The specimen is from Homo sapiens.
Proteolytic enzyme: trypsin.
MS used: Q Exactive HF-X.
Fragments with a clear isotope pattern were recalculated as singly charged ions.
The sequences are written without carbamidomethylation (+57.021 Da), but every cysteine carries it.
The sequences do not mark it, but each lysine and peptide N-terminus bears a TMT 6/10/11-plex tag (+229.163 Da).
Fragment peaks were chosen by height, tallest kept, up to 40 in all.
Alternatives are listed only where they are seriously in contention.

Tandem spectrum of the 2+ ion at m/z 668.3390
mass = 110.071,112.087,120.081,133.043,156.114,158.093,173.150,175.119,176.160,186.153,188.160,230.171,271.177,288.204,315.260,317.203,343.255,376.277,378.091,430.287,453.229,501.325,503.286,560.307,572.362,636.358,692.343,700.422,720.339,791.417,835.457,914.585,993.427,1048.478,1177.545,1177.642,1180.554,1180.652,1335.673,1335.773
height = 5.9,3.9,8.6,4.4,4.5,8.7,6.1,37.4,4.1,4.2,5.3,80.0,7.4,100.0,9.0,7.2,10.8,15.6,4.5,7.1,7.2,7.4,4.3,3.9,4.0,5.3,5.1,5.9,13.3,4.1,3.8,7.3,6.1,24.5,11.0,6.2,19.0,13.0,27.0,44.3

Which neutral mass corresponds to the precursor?
Evaluating 2 × (m/z − 1.00728) gives 1334.663 Da.

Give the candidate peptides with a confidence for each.
LCGCVGGDLR, 99%

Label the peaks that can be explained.
175.119 = y1, 288.204 = y2, 993.427 = y9, 343.255 = b1, 503.286 = b2, 560.307 = b3, 720.339 = b4, 1048.478 = b8, 158.093 = y1-NH3, 271.177 = y2-NH3, 315.260 = a1, 692.343 = a4, 1335.673 = prec, 378.091 = int. CGC, 112.087 = imm R-NH3, 133.043 = imm C(cam), 230.171 = whole tag

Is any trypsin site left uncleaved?
None present.